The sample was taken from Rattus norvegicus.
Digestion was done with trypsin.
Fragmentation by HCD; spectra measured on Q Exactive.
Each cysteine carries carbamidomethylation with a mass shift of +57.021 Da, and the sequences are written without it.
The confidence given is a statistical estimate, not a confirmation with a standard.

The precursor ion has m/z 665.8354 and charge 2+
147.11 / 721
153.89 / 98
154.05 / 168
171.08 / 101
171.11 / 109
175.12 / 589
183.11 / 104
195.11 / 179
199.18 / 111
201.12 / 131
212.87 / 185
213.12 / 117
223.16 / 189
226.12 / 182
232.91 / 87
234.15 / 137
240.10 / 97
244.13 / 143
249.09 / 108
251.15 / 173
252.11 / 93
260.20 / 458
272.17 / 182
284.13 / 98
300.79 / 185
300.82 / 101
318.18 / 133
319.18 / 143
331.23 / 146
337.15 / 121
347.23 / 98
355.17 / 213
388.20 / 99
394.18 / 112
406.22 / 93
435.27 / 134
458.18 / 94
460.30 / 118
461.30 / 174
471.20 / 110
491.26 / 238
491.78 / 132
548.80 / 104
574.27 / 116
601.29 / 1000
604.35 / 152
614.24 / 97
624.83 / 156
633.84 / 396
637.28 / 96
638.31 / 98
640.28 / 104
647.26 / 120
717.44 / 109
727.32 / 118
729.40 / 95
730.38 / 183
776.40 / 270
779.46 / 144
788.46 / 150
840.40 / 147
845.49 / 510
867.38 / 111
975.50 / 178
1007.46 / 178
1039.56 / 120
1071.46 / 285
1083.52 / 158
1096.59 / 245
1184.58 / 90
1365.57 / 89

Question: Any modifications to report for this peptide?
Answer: Yes. Modification entry: oxidation on M2.

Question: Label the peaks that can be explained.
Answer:
147.11 → y1
260.20 → y2
331.23 → y3
491.26 → y4
604.35 → y5
717.44 → y6
788.46 → y7
845.49 → y8
491.78 → y9(2+)
1039.56 → y10
1096.59 → y11
548.80 → y11(2+)
614.24 → b7
727.32 → b8
840.40 → b9
1071.46 → b11
171.08 → b2-CH4SO
776.40 → b9-CH4SO
1007.46 → b11-CH4SO
633.84 → parent-CH4SO(2+)

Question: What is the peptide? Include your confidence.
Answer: SM(+15.99)GGHGALICALK (firm)